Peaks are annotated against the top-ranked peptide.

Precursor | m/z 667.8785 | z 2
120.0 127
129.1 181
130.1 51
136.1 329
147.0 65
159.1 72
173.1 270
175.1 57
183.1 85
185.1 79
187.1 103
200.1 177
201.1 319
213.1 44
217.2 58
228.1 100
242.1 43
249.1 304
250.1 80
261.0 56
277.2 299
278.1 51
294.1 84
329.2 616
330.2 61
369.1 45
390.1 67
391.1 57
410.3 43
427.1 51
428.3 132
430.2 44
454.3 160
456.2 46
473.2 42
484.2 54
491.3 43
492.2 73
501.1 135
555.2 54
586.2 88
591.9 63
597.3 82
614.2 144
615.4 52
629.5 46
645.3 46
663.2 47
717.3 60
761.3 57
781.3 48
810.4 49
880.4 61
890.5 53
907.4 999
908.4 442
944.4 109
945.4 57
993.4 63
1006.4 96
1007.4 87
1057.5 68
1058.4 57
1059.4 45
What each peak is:
907.4: y8+
329.2: b3+
908.4: y8+ isotope
201.1: b2+
277.2: y2-NH3+
173.1: a2+
129.1: y1-H2O+
454.3: y8++
428.3: b4+
120.0: immonium F
1006.4: y9+
183.1: b2-H2O+
294.1: y2+
147.0: y1+
890.5: y8-NH3+
810.4: y7+
645.3: y6-H2O+
410.3: b4-H2O+
Candidate sequences:
* SLQVPFANAIFK: firm
PTMs: none
Residues whose order the peaks leave open: S1-L2, F6-I10

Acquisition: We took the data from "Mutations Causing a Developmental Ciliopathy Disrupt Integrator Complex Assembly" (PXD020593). The study covers Drosophila melanogaster and Homo sapiens. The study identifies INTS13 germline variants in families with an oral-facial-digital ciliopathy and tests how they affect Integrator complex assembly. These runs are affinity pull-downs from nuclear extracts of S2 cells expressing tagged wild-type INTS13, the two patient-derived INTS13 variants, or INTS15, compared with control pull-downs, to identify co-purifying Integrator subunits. Recorded for this sample: strain: S2. Peptides were generated by digestion with trypsin. Mass spectrometer used: Orbitrap Fusion. Expect fragment mass errors of up to 0.5 m/z.